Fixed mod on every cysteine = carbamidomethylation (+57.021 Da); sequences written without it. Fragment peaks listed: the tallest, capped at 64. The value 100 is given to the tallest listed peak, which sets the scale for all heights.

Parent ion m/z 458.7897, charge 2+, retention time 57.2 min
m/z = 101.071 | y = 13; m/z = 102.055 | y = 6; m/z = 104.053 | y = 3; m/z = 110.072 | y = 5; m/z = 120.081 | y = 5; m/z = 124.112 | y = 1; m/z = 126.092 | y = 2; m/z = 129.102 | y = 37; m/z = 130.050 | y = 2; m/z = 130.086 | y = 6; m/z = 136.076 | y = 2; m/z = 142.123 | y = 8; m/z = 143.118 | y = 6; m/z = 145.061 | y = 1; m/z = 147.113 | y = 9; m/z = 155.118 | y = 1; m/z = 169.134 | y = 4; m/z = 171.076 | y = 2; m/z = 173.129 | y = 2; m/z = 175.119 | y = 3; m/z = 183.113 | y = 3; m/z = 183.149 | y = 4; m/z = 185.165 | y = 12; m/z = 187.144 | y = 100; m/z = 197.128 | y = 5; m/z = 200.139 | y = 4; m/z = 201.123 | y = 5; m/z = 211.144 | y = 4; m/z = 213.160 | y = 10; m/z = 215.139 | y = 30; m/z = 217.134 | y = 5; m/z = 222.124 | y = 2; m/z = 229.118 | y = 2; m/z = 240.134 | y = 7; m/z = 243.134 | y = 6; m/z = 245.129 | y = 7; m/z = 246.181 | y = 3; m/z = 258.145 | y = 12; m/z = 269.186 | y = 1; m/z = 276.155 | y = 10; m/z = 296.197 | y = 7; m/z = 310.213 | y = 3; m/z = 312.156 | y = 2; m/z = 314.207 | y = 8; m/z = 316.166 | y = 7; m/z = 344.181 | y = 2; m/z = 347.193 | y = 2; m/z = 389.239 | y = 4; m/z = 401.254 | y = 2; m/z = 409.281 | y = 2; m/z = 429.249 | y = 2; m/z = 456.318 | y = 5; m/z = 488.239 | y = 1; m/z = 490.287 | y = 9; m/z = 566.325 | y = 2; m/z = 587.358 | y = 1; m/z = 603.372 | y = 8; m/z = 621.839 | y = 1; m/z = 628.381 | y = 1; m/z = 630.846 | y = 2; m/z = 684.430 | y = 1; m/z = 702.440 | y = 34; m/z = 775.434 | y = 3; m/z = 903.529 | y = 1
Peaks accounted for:
102.06  Imm-E
129.10  y1-H2O
130.09  y1-NH3
147.11  y1
185.17  internal-IV-CO
187.14  a2
197.13  b2-H2O
213.16  internal-IV
215.14  b2
243.13  internal-LE
258.15  y2-H2O
276.16  y2
296.20  b3-H2O
314.21  b3
344.18  internal-TLE
389.24  y3
409.28  b4-H2O
490.29  y4
603.37  y5
684.43  y6-H2O
702.44  y6
Possible identities: {"TIVLTLEK": "99%"}
Theoretical neutral mass: 915.5641 Da | Precursor error: +0.8 ppm | Bond coverage: 6 of 7 | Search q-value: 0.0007 | Stretches of unproven order: T1-I2

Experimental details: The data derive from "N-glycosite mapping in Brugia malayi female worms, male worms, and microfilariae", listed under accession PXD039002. Biological source: Brugia malayi. Sample conditions: material: microfilariae; time: microfilariae; treatment: PNGase F deglycosylation in 18O water; extract: total tryptic peptides (no enrichment). Proteolysis was carried out with trypsin. Tandem mass spectra were obtained on Q Exactive by means of HCD fragmentation.